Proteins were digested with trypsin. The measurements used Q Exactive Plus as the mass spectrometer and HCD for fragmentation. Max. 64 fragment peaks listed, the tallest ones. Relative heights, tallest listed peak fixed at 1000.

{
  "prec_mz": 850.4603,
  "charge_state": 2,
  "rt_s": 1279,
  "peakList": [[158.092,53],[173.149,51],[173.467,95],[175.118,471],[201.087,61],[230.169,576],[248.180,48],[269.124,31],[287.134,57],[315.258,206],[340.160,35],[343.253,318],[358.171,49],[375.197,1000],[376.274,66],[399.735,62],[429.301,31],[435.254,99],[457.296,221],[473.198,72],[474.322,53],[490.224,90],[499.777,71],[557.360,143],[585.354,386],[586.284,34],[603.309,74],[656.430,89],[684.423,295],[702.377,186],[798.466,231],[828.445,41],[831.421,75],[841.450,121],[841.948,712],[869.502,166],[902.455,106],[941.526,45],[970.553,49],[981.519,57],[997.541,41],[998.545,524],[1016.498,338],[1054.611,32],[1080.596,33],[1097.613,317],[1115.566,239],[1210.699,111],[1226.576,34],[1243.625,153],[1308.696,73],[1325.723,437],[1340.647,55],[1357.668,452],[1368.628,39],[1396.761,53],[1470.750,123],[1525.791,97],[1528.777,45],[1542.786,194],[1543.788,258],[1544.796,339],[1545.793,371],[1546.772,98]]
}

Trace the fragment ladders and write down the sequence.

At charge 2+, a precursor m/z of 850.4603 gives a neutral mass of 1698.906 Da.

With water plus a proton (19.018) as the starting point, the y ladder from the C-terminus reads:
y1 175.118: +156.100 = R
y3 375.197: +200.079 = maybe A + E; order not shown
y4 490.224: +115.027 = D
y5 603.309: +113.085 = L/I
y6 702.377: +99.068 = V
y7 831.421: +129.044 = E
y8 902.455: +71.034 = A
y9 1016.498: +114.043 = N
y10 1115.566: +99.068 = V
y11 1243.625: +128.059 = Q
y12 1357.668: +114.043 = N
What is left from the last y ion to MH+: 342.25 = L/I with the terminal +229.16

b series from the N-terminal end, starting value H+ (1.007):
b1 343.253: +342.246 = L/I with the terminal +229.16
b2 457.296: +114.043 = N
b3 585.354: +128.058 = Q
b4 684.423: +99.069 = V
b5 798.466: +114.043 = N
b6 869.502: +71.036 = A
b7 998.545: +129.043 = E
b8 1097.613: +99.068 = V
b9 1210.699: +113.086 = L/I
b10 1325.723: +115.024 = D
b11 1396.761: +71.038 = A
b12 1525.791: +129.030 = E
From the final b ion to the full peptide (MH+, water subtracted): 156.11 = R

It matches [+229.1629]-LNQVNAEVIDAER, which is 1698.910 Da by calculation. Note that the steps do not separate L from I.

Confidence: 0.99
Labelled peaks: y1-NH3 (158.09), y1 (175.12), int AE (201.09), intact tag (230.17), y2-NH3 (287.13), a1 (315.26), b1 (343.25), y3-NH3 (358.17), y3 (375.20), a2 (429.30), b2 (457.30), y4-NH3 (473.20), y4 (490.22), a3 (557.36), b3 (585.35), y5-NH3 (586.28), y5 (603.31), a4 (656.43), b4 (684.42), y6 (702.38), b5 (798.47), y7 (831.42), precursor-H2O++ (841.45), precursor-NH3++ (841.95), b6 (869.50), y8 (902.46), a7 (970.55), b7-NH3 (981.52), b7 (998.55), y9 (1016.50), b8-NH3 (1080.60), b8 (1097.61), y10 (1115.57), b9 (1210.70), y11 (1243.63), b10-NH3 (1308.70), b10 (1325.72), y12-NH3 (1340.65), y12 (1357.67), b11 (1396.76), b12 (1525.79)